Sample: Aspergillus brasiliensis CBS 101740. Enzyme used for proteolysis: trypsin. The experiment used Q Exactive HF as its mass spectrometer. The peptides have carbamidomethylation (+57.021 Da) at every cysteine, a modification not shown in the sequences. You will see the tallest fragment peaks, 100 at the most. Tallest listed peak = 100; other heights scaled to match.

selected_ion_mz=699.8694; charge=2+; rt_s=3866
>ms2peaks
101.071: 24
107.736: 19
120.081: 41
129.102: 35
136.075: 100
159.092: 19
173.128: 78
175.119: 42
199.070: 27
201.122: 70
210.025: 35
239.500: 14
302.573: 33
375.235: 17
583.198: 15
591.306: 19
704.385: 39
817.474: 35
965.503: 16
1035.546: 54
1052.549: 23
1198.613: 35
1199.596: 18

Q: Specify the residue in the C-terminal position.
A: Arginine (R).

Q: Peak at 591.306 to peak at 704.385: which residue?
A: Taking the difference yields 113.079, in agreement with leucine or isoleucine (L/I), residue mass 113.084.

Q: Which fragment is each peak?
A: 136.075: Y immonium; 173.128: a2; 175.119: y1; 201.122: b2; 375.235: y3; 591.306: y5; 704.385: y6; 817.474: y7; 1035.546: y9; 1198.613: y10

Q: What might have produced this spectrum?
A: TVYSMIITDTVR (confidence 0.99)